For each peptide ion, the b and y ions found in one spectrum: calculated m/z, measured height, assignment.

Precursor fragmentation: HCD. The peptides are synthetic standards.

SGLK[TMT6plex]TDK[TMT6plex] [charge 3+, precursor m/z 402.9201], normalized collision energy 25
145.061; 10.0 [b2+] / 246.155; 2.0 [y2++] / 258.145; 18.0 [b3+] / 296.679; 8.0 [y3++] / 308.205; 21.0 [b4++] / 376.276; 55.0 [y1+] /
416.242; 3.0 [b6++] / 475.308; 100.0 [y4++] / 491.303; 49.0 [y2+] / 531.850; 16.0 [y5++] / 560.361; 4.0 [y6++] / 592.350; 76.0 [y3+] /
615.403; 11.0 [b4+]

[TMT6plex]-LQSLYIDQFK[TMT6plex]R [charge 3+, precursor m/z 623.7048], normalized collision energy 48
175.119; 88.0 [y1+] / 266.692; 2.0 [y2++] / 340.226; 3.0 [y3++] / 343.254; 78.0 [b1+] / 404.256; 47.0 [y4++] / 461.769; 2.0 [y5++] /
471.313; 73.0 [b2+] / 518.311; 2.0 [y6++] / 532.377; 3.0 [y2+] / 558.345; 100.0 [b3+] / 599.843; 1.0 [y7++] / 671.429; 48.0 [b4+] /
679.445; 3.0 [y3+] / 699.901; 2.0 [y9++] / 807.504; 17.0 [y4+] / 834.492; 17.0 [b5+] / 922.531; 6.0 [y5+] / 947.576; 1.0 [b6+] /
1035.615; 4.0 [y6+] / 1062.603; 8.0 [b7+] / 1198.678; 5.0 [y7+] / 1311.762; 2.0 [y8+] / 1398.794; 2.0 [y9+]

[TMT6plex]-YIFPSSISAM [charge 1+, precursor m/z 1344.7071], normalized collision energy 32
393.234; 54.0 [b1+] / 506.318; 85.0 [b2+] / 653.386; 100.0 [b3+] / 692.328; 12.0 [y7+] / 750.439; 4.0 [b4+] / 837.471; 14.0 [b5+] /
839.397; 7.0 [y8+] / 924.503; 31.0 [b6+] / 1037.587; 16.0 [b7+] / 1124.619; 14.0 [b8+] / 1195.656; 7.0 [b9+]

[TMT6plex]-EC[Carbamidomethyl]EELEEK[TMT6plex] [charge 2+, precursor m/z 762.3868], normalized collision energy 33
359.213; 89.0 [b1+] / 376.276; 100.0 [y1+] / 505.318; 87.0 [y2+] / 519.243; 26.0 [b2+] / 634.361; 27.0 [y3+] / 648.286; 59.0 [b3+] /
747.445; 46.0 [y4+] / 777.329; 83.0 [b4+] / 876.488; 39.0 [y5+] / 890.413; 40.0 [b5+] / 1005.530; 14.0 [y6+] / 1019.455; 69.0 [b6+] /
1148.498; 42.0 [b7+] / 1165.561; 39.0 [y7+]

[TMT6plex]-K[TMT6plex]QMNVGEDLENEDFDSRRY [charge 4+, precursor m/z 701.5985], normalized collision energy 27
291.161; 80.0 [y4++] / 422.209; 100.0 [y6++] / 479.723; 20.0 [y7++] / 601.265; 40.0 [y9++] / 680.868; 100.0 [b8++] / 722.329; 60.0 [y11++] /
737.410; 20.0 [b9++] / 801.932; 40.0 [b10++] / 980.988; 40.0 [b13++]

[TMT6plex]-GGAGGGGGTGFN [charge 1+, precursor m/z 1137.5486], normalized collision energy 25
287.192; 8.0 [b1+] / 344.213; 9.0 [b2+] / 415.250; 33.0 [b3+] / 438.198; 2.0 [y4+] / 472.272; 19.0 [b4+] / 495.220; 2.0 [y5+] /
529.293; 27.0 [b5+] / 552.241; 1.0 [y6+] / 586.315; 28.0 [b6+] / 609.263; 2.0 [y7+] / 643.336; 23.0 [b7+] / 666.284; 3.0 [y8+] /
700.358; 22.0 [b8+] / 723.306; 8.0 [y9+] / 794.343; 3.0 [y10+] / 801.405; 46.0 [b9+] / 851.364; 13.0 [y11+] / 858.427; 28.0 [b10+] /
1005.495; 100.0 [b11+]

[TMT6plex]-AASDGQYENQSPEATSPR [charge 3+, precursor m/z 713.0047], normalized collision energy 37
175.119; 7.0 [y1+] / 272.172; 12.0 [y2+] / 301.207; 8.0 [b1+] / 359.204; 13.0 [y3+] / 372.244; 17.0 [b2+] / 379.196; 8.0 [y7++] /
459.276; 15.0 [b3+] / 460.251; 9.0 [y4+] / 531.289; 30.0 [y5+] / 574.303; 41.0 [b4+] / 631.325; 20.0 [b5+] / 660.331; 18.0 [y6+] /
757.384; 90.0 [y7+] / 759.383; 100.0 [b6+] / 844.416; 49.0 [y8+] / 922.447; 12.0 [b7+] / 972.474; 11.0 [y9+] / 1051.489; 19.0 [b8+] /
1086.517; 17.0 [y10+] / 1215.560; 6.0 [y11+]